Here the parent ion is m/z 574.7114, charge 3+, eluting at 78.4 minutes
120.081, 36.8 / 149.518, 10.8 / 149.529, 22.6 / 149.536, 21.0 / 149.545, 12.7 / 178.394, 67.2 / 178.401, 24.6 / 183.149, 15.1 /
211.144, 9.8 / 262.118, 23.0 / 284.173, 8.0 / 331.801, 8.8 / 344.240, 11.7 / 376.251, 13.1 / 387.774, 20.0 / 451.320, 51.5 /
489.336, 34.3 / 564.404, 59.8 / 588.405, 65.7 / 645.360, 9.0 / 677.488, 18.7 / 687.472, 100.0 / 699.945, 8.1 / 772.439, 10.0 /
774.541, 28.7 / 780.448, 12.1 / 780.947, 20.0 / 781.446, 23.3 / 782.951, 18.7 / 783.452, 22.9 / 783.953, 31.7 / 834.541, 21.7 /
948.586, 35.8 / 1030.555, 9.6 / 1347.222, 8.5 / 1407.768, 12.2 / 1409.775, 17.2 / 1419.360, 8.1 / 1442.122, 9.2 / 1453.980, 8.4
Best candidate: (tmtpro)-ALVVFNPLLK(tmtpro)
Posterior probability: 99%
Modified residues: a TMTpro tag on the N-terminus and a TMTpro tag on K10
Molecular formula: C71[13C]14H142N14[15N]4O18
Theoretical neutral mass: 1721.1101 Da
Error: +1.3 ppm
Intensity explained: 56%
Backbone bonds with an ion: 9 of 9
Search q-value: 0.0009
Protein match: Small ribosomal subunit protein uS9m (MRPS9, P38120)
Organism: Saccharomyces cerevisiae
Stretches of unproven order: none
Assignments: b4 = 687.47, b3 = 588.41, y2 = 564.40, y1 = 451.32, immonium F = 120.08, b6 = 948.59, b2 = 489.34, y4 = 774.54, FN internal = 262.12, b5 = 834.54, y4++ = 387.77, y3 = 677.49, PL-CO internal = 183.15, b1 = 376.25, PL internal = 211.14

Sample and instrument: Sample from Saccharomyces cerevisiae. Conditions of this sample: strain: W303; material: cells; genotype: wild type; medium: YEPD (yeast extract, peptone, glucose); method: TMT isobaric labelling. The proteins were cleaved with trypsin. Acquired with HCD fragmentation.